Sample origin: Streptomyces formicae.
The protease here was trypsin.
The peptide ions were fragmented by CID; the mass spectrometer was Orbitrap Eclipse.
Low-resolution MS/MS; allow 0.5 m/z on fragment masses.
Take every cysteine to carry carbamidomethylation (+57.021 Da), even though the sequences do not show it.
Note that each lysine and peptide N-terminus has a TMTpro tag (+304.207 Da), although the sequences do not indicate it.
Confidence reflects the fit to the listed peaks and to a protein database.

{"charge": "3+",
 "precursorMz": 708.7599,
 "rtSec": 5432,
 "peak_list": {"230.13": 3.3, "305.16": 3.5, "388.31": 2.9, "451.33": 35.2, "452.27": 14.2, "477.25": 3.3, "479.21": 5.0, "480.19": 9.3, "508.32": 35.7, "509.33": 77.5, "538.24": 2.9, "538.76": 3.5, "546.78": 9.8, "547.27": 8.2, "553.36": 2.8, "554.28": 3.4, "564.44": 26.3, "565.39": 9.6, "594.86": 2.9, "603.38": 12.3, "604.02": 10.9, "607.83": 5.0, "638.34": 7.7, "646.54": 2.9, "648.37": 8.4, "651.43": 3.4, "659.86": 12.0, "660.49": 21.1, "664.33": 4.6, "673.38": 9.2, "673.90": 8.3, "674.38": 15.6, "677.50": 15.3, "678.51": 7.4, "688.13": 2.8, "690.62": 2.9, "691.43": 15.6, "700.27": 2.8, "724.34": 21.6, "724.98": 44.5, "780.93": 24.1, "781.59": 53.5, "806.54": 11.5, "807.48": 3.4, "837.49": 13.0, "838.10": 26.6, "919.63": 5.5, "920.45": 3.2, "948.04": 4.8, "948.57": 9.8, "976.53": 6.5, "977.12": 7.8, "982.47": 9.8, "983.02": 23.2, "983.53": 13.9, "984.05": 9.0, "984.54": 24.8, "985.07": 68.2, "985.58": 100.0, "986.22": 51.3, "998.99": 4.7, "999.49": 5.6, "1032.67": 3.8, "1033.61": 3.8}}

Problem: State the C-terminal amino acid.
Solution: K, that is, lysine.

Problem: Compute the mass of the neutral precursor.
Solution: The expression (m/z − 1.00728) × 3 evaluates to 2123.258 Da.

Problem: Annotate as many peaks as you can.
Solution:
ion	m/z
y1 +K	451.33
y2 +L	564.44
y3 +L	677.50
y4 +E	806.54
y5 +L	919.63
y6 +L	1032.67
y8++ +NE	638.34
b6++	546.78
b7++ +L	603.38
b8++ +L	659.86
b9++ +E	724.34
b10++ +L	780.93
b11++ +L	837.49
y1 isotope	452.27
y2 isotope	565.39
y3 isotope	678.51
y4 isotope	807.48
y5 isotope	920.45

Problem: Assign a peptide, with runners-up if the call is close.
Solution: YRPQNELLELLK 99%